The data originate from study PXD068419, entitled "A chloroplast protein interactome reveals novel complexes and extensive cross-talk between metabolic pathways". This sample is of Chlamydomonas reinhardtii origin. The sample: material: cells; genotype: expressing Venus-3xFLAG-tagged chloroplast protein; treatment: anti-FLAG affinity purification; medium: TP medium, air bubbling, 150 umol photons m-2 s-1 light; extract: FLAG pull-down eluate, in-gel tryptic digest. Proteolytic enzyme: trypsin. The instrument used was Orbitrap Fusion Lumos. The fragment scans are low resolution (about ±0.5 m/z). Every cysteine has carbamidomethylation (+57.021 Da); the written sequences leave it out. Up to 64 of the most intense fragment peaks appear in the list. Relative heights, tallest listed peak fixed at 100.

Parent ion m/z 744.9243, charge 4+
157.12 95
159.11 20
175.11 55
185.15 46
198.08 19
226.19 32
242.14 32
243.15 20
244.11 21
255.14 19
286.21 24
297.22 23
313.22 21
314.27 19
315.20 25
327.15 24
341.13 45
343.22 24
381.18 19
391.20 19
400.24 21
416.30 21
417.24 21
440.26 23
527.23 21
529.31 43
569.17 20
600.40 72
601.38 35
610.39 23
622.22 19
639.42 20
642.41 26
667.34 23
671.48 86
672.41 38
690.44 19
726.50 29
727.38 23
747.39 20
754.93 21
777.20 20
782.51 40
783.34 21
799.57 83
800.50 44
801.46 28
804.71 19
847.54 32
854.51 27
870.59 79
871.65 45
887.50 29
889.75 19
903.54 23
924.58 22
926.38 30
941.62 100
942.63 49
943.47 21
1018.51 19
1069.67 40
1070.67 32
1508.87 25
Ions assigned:
157.12: a2 or y1-H2O
159.11: imm W
175.11: y1
185.15: b2
286.21: y2-NH3
313.22: b3
400.24: y7++
416.30: y3
529.31: y4
600.40: y5
601.38: y5 isotope
610.39: b6-NH3
671.48: y6
672.41: y6 isotope
754.93: y14++
782.51: y7-NH3
783.34: y7-NH3 isotope
799.57: y7
800.50: y7 isotope
847.54: y16++
854.51: b24+++
870.59: y8
871.65: y8 isotope
924.58: y9-NH3
941.62: y9
942.63: y9 isotope
1018.51: b18++
1069.67: y10
1070.67: y10 isotope
1508.87: y14
Leading candidate: ALQNTVLKTWQGKPENVQAAQAALLKR (0.99)
Modified residues: none; Calculated mass: 2975.6669 Da; Precursor mass error: +0.4 ppm; Share of listed intensity explained: 62%; Source protein: Fructose-bisphosphate aldolase 1, chloroplastic (ALDCHL, Q42690); Residues whose order the peaks leave open: A1-L2, N4-Q11, G12-K13, P14-V17, L25-K26